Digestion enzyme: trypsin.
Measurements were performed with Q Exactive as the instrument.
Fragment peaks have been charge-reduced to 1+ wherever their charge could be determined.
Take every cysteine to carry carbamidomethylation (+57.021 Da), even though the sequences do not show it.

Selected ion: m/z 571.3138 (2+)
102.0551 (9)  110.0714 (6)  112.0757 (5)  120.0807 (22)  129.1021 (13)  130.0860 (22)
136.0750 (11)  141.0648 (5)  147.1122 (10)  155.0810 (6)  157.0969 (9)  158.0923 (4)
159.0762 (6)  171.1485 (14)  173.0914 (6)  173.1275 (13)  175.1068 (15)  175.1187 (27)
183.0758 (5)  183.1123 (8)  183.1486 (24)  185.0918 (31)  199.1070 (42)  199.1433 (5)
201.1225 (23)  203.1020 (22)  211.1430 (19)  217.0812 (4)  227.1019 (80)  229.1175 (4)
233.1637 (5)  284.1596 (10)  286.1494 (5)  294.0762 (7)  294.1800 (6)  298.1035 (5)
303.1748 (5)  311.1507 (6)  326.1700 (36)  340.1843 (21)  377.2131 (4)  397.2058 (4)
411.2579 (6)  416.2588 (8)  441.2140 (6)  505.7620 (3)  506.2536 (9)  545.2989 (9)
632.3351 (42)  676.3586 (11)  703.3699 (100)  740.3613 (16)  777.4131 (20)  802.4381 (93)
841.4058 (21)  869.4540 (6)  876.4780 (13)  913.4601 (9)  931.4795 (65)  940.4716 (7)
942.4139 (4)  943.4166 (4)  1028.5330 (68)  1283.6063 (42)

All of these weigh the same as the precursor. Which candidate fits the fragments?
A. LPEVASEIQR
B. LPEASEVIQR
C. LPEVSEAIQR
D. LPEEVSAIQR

A, LPEVASEIQR. The counts of b and y ions that match are 11 for A, 8 for B, 9 for C and 8 for D.

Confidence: confident
Annotation: y1+ = 175.1187, y2+ = 303.1748, y3+ = 416.2588, y4+ = 545.2989, y5+ = 632.3351, y6+ = 703.3699, y7+ = 802.4381, y8+ = 931.4795, y9+ = 1028.5330, b2+ = 211.1430, b3+ = 340.1843, y1-NH3+ = 158.0923, y2-NH3+ = 286.1494, y8-H2O+ = 913.4601, y9-H2O++ = 505.7620, y9-NH3++ = 506.2536, a2+ = 183.1486, AS-H2O internal = 141.0648, AS internal = 159.0762, PE-CO internal = 199.1070, EV-CO internal = 201.1225, SE internal = 217.0812, PE internal = 227.1019, EV internal = 229.1175, PEV internal = 326.1700, PEVA internal = 397.2058, immonium E = 102.0551